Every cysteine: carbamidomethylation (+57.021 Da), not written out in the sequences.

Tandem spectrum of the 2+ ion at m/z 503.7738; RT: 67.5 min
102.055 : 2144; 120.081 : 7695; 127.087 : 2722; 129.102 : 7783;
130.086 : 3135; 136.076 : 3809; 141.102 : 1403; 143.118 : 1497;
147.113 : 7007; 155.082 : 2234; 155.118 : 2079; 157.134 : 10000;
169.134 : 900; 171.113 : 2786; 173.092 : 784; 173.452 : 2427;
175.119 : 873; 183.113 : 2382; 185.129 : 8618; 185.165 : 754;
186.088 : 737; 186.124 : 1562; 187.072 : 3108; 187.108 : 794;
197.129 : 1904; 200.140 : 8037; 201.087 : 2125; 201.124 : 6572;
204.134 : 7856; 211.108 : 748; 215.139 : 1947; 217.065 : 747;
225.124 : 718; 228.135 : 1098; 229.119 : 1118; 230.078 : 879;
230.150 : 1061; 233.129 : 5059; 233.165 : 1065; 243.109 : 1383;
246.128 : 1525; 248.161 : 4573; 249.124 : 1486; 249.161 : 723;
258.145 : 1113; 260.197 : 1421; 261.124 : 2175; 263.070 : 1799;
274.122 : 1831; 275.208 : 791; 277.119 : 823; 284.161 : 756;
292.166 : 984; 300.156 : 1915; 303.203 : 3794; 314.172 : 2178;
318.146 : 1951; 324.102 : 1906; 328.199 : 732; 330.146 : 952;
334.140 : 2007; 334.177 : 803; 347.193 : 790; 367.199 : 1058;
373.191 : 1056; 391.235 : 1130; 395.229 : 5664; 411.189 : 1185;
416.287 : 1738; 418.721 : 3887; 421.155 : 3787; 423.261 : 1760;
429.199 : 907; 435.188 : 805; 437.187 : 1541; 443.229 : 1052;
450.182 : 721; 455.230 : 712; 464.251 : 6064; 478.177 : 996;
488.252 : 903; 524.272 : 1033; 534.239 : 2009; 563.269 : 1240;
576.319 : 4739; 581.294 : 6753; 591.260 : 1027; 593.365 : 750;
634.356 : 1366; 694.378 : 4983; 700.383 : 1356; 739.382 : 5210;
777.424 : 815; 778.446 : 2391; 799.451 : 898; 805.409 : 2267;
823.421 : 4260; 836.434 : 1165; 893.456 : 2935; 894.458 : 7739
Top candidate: IGPYCIVGK
Assignment confidence: very strong, 99%
Monoisotopic mass: 1005.5317 Da
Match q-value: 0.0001
Protein: Acyl-[acyl-carrier-protein]--UDP-N-acetylglucosamine O-acyltransferase (lpxA, Q8RFU2)
Neutral mass: 1005.533 Da
Peak annotations:
204.134,y2
129.102,y1-18
147.113,y1
739.382,y6
576.319,y5
418.721,y7^2+
136.076,imm Y
303.203,y3
421.155,int(PYC)
130.086,y1-17
893.456,y8
171.113,b2
534.239,int(PYCI)
318.146,int(GPY)
416.287,y4
186.124,y2-18
437.187,int(YCI)
143.118,a2
563.269,a5
836.434,y7
373.191,int(CIV)
591.260,b5
478.177,int(GPYC)
187.108,y2-17
Likely also present: IAEIGEFTK (2+), giving b2 185.129, y2 248.161, b3 314.172, y3 395.229, y4 524.272, y5 581.294, y6 694.378, y7 823.421, y8 894.458

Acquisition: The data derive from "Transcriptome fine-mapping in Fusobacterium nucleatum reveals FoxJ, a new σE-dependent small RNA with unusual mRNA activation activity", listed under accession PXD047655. The sample under study is from Fusobacterium nucleatum subsp. nucleatum ATCC 23726. Sample conditions: strain: ATCC 23726; material: cells; genome: NZ_CP028109.1. Cleaved with trypsin. Acquisition: HCD on Orbitrap Fusion.